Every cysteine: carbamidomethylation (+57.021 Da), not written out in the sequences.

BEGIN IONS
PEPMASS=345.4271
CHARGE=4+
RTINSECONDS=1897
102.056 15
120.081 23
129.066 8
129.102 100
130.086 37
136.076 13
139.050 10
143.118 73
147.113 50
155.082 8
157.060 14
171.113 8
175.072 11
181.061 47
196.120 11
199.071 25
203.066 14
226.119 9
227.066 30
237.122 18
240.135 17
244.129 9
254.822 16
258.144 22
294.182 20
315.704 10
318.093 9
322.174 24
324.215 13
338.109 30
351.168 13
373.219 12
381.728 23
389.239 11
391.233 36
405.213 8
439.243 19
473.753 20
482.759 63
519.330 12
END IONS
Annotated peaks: 147.113 -> y1; 294.182 -> y2; 391.233 -> y3; 196.120 -> y3^2; 519.330 -> y4; 324.215 -> y5^2; 381.728 -> y6^2; 254.822 -> y6^3; 439.243 -> y7^2; 482.759 -> y8^2; 322.174 -> y8^3; 129.102 -> y1-18; 130.086 -> y1-17; 315.704 -> y5-17^2; 373.219 -> y6-17^2; 473.753 -> y8-18^2; 227.066 -> b2-18; 102.056 -> a1; 143.118 -> internal GL-28; 171.113 -> internal GL; 175.072 -> internal SD-28; 203.066 -> internal SD; 240.135 -> internal GLS-18; 244.129 -> internal DK; 258.144 -> internal GLS; 318.093 -> internal SDD; 120.081 -> immonium F
Best match: EDGLSDDKKPFK
Probability: 99%
Next best: n/a
PTMs: none
Formula: C60H95N15O22
Mass error: +1.2 ppm
Intensity explained: 76%
Backbone bonds with an ion: 8 of 11
Source protein: Caldesmon (CALD1, Q05682)
Location: 624-635
Protein's organism: Homo sapiens

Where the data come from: Species: Homo sapiens. Conditions of this sample: material: peripheral blood mononuclear cell nuclear extract; treatment: none (nuclear proteome); extract: nuclear extract, FASP digest; method: label-free, SAX fractionation; fraction: SAX pH 8. Ions fragmented via HCD.